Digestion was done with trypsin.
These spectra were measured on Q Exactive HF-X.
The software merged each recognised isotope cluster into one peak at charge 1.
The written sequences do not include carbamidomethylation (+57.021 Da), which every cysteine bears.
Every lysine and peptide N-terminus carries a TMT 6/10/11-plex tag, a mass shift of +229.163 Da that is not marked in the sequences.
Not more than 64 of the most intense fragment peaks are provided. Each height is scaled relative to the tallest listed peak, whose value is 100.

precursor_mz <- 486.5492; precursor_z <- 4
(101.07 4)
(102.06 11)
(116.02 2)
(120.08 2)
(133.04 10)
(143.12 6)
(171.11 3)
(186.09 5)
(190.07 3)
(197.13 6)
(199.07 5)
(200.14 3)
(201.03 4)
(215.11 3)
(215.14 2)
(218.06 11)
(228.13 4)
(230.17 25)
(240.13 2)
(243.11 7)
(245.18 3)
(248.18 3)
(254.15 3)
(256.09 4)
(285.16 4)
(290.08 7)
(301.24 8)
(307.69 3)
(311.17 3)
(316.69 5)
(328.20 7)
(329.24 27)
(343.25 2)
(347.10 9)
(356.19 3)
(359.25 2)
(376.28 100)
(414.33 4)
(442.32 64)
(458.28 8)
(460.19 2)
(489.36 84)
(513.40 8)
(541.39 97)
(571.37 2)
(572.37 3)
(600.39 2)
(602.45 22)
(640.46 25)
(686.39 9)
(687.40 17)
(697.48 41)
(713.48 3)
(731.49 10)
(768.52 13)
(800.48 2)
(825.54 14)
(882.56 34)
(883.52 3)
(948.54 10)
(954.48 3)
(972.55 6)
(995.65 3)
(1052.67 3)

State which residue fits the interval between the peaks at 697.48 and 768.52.
Between the peaks lies a gap of 71.04, matching alanine (A), for which the residue mass is 71.04.

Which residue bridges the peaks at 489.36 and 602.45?
That is a gap of 113.09, so it matches leucine or isoleucine (L/I) (residue mass 113.08).

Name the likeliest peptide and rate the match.
VLVVGAGGIGCELLK - high, 99%

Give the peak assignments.
376.28: y1, 541.39: b3, 489.36: y2, 442.32: b2, 697.48: b5, 882.56: b8, 329.24: b1, 230.17: whole tag, 640.46: b4, 602.45: y3, 825.54: b7, 768.52: b6, 218.06: int GC, 102.06: imm(E), 948.54: y6, 731.49: y4, 133.04: imm(C(cam)), 347.10: int GCE, 513.40: a3, 301.24: a1, 243.11: int GAGG, 290.08: int CE, 143.12: int GI-CO, 186.09: int GAG, 228.13: int VGA, 414.33: a2, 285.16: int VGAG, 713.48: y4-H2O, 1052.67: b10, 190.07: int GC-CO, 171.11: int GI, 245.18: y2(2+), 995.65: b9, 460.19: int IGCE, 359.25: y1-NH3

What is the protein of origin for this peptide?
SUMO-activating enzyme subunit 2 (UBA2, Q9UBT2), residues 20 to 34.

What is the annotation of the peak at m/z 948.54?
That peak, m/z 948.54, is y6: the last 6 residues (GCELLK), charge 1+.

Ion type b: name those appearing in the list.
b1, b2, b3, b4, b5, b6, b7, b8, b9 and b10.

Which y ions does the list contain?
y1, y2, y3, y4 and y6.